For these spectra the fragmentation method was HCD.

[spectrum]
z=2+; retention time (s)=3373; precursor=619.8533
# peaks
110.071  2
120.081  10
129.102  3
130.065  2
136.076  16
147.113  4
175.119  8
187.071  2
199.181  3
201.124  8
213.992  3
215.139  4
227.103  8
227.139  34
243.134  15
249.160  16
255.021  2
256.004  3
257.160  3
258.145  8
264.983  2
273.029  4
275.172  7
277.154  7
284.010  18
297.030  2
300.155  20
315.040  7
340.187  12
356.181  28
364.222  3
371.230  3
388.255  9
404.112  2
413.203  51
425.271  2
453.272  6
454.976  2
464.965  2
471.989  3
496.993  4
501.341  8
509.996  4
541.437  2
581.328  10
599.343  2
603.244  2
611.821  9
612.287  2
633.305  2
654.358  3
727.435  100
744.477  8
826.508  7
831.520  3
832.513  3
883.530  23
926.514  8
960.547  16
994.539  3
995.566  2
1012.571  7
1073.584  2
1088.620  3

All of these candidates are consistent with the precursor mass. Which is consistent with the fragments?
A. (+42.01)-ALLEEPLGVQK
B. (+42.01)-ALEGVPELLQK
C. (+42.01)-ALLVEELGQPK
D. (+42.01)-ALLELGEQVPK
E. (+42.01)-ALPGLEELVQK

B ((+42.01)-ALEGVPELLQK). b and y ions that find a matching peak: 4 for A, 12 for B, 3 for C, 3 for D and 4 for E.

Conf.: secure
Peak labels:
- 129.10: y1-18
- 147.11: y1
- 187.07: int(EG)
- 215.14: int(LE-28)
- 227.10: int(PE)
- 227.14: b2
- 243.13: int(LE)
- 257.16: y2-18
- 258.15: y2-17
- 275.17: y2
- 300.16: int(LEG)
- 340.19: int(PEL)
- 356.18: b3
- 364.22: y6^2
- 371.23: y3-17
- 388.26: y3
- 413.20: b4
- 453.27: int(PELL)
- 501.34: y4
- 581.33: int(PELLQ)
- 727.44: y6
- 826.51: y7
- 883.53: y8
- 1012.57: y9